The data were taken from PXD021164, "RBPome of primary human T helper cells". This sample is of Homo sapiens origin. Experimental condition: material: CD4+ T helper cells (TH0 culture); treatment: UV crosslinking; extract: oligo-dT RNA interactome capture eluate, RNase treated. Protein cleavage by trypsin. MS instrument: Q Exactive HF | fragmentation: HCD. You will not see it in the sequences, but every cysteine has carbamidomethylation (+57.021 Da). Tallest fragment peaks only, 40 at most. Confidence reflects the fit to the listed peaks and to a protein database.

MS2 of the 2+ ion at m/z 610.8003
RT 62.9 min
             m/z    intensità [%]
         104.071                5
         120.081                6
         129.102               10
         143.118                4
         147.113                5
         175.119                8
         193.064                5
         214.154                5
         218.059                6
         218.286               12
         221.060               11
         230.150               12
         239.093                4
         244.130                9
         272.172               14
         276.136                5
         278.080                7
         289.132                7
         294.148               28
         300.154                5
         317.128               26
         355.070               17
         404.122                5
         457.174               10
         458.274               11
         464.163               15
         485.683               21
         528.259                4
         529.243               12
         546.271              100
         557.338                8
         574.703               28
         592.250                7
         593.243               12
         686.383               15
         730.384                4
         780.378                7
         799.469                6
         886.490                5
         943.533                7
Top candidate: M(diox)GGGSIEVSVPR 85%; alternatively none of these 15%
PTMs: dioxidation on M1 | Molecular formula: C49H85N15O19S | Calculated monoisotopic mass: 1219.5867 Da | Error: -0.5 ppm | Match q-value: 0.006 | From protein: Far upstream element-binding protein 3 (FUBP3, Q96I24) | Protein's organism: Homo sapiens | Precursor neutral mass: 1219.586 Da | Order not fixed by the main ion series: M1-G2, S9-V10
Ion assignments:
175.119: y1+
193.064: a2+
221.060: b2+
272.172: y2+
278.080: b3+
404.122: b5-H2O+
458.274: y4+
557.338: y5+
686.383: y6+
799.469: y7+
886.490: y8+
943.533: y9+